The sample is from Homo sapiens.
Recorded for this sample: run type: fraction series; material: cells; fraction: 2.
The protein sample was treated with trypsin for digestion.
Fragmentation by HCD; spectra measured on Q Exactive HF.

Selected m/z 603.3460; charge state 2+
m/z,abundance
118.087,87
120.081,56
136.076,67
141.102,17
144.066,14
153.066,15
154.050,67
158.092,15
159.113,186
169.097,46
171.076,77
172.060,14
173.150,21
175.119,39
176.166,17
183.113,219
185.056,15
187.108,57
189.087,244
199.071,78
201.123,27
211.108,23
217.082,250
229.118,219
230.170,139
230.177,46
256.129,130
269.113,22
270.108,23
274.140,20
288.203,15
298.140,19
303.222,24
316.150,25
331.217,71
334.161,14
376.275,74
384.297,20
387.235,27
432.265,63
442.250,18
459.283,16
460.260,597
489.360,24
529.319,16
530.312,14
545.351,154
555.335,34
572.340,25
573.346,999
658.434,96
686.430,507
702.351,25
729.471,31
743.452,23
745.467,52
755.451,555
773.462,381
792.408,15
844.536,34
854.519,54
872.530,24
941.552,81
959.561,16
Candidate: [TMT6plex]-TELISVSEV - 99%
Elemental formula: C50[13C]4H93N10[15N]O19; Bonds covered: 8 of 8; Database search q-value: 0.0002; Source protein: Signal transducer and activator of transcription 1-alpha/beta (STAT1, P42224); Precursor neutral mass: 1204.677 Da; Residues the ladder does not order: none
Marked peaks: y1 at 118.09 | SV-CO internal at 159.11 | SV-H2O internal at 169.10 | IS-H2O internal at 183.11 | SV internal at 187.11 | SE-CO internal at 189.09 | SE-H2O internal at 199.07 | IS internal at 201.12 | SE internal at 217.08 | y2-H2O at 229.12 | tag ion at 230.17 | SVS-H2O internal at 256.13 | SVS internal at 274.14 | a1 at 303.22 | y3-H2O at 316.15 | b1 at 331.22 | y3 at 334.16 | a2 at 432.27 | b2-H2O at 442.25 | b2 at 460.26 | a3 at 545.35 | b3-H2O at 555.34 | b3 at 573.35 | a4 at 658.43 | b4 at 686.43 | a5 at 745.47 | b5-H2O at 755.45 | b5 at 773.46 | a6 at 844.54 | b6-H2O at 854.52 | b6 at 872.53 | b7-H2O at 941.55 | b7 at 959.56